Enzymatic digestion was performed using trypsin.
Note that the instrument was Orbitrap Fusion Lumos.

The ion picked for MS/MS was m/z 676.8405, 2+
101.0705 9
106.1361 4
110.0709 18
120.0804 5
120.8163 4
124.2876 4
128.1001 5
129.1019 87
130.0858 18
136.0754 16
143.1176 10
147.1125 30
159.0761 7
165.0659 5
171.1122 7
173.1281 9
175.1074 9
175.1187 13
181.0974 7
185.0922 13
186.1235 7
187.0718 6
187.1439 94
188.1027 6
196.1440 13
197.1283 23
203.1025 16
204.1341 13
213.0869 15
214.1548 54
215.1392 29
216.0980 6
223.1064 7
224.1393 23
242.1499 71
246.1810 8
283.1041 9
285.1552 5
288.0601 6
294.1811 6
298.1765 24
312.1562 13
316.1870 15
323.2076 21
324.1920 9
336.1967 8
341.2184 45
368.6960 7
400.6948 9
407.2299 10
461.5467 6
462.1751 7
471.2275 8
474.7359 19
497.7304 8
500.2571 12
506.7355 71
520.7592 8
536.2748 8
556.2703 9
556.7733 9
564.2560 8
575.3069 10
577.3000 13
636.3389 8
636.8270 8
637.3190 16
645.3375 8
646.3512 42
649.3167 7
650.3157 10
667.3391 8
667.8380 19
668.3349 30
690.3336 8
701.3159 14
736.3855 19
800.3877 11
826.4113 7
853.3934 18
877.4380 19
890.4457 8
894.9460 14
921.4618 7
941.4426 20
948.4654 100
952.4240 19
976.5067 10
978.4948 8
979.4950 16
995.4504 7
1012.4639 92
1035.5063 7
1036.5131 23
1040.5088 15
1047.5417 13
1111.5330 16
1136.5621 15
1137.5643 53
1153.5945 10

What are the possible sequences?
1. QLVPDVHNM(+15.99)GAR: 0.99

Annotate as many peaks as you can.
101.0705: a1 | 110.0709: imm(H) | 175.1187: y1 | 214.1548: a2 | 224.1393: b2-18 | 242.1499: b2 | 312.1562: int VPD | 323.2076: b3-18 | 324.1920: b3-17 | 341.2184: b3 | 368.6960: y7-64^2 | 400.6948: y7^2 | 474.7359: y9-64^2 | 497.7304: y9-18^2 | 500.2571: y5-64 | 506.7355: y9^2 | 536.2748: b5-17 | 556.2703: y10^2 | 556.7733: y10^2+i | 564.2560: y5 | 637.3190: y6-64 | 667.8380: precursor-18^2 | 668.3349: precursor-18^2+i | 701.3159: y6 | 736.3855: y7-64 | 800.3877: y7 | 948.4654: y9-64 | 1012.4639: y9 | 1111.5330: y10